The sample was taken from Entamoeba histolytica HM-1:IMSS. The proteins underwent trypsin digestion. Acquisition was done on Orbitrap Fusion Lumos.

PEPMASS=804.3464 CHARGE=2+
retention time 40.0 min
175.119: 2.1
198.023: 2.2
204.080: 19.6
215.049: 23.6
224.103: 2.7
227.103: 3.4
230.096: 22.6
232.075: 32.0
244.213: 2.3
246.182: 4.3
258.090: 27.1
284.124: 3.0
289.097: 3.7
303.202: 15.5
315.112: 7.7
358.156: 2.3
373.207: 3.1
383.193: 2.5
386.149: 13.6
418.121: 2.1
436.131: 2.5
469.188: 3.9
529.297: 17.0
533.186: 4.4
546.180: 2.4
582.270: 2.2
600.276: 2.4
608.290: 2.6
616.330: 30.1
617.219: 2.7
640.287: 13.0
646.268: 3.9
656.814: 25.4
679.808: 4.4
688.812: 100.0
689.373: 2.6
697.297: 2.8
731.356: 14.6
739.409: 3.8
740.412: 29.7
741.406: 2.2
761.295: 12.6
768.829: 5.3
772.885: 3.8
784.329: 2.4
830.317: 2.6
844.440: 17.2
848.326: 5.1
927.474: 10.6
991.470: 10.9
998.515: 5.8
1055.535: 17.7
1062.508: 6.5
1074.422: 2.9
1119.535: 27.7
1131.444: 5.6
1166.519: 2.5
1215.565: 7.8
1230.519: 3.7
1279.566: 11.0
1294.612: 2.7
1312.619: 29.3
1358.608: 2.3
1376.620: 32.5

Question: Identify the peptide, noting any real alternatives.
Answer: {"AC(cam)PC(cam)GAM(ox)LDSPEGVK": "99%"}

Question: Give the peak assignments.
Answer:
204.08,a2
227.10,int PE
230.10,int C(cam)P-CO
232.08,b2
246.18,y2
258.09,int C(cam)P
284.12,int PEG
289.10,int C(cam)GA
303.20,y3
315.11,int PC(cam)G
383.19,int PEGV
386.15,int PC(cam)GA
418.12,int C(cam)PC(cam)
436.13,int C(cam)GAM(ox)
529.30,y5
533.19,int PC(cam)GAM(ox)
546.18,b5
608.29,y12-CH4SO²⁺
616.33,y6
617.22,b6
640.29,y12²⁺
646.27,int PC(cam)GAM(ox)L
656.81,y13-CH4SO²⁺
679.81,y13-H2O²⁺
688.81,y13²⁺
731.36,y7
768.83,y14²⁺
844.44,y8
927.47,y9-CH4SO
991.47,y9
998.52,y10-CH4SO
1055.54,y11-CH4SO
1062.51,y10
1119.54,y11
1215.57,y12-CH4SO
1279.57,y12
1312.62,y13-CH4SO
1358.61,y13-H2O
1376.62,y13

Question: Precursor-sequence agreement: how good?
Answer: The computed m/z is 804.3468; the error is therefore -0.4 ppm.

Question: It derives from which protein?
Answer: Fe-hydrogenase, putative (EHI_005060, A0A8U0WQ60), residues 176 to 190.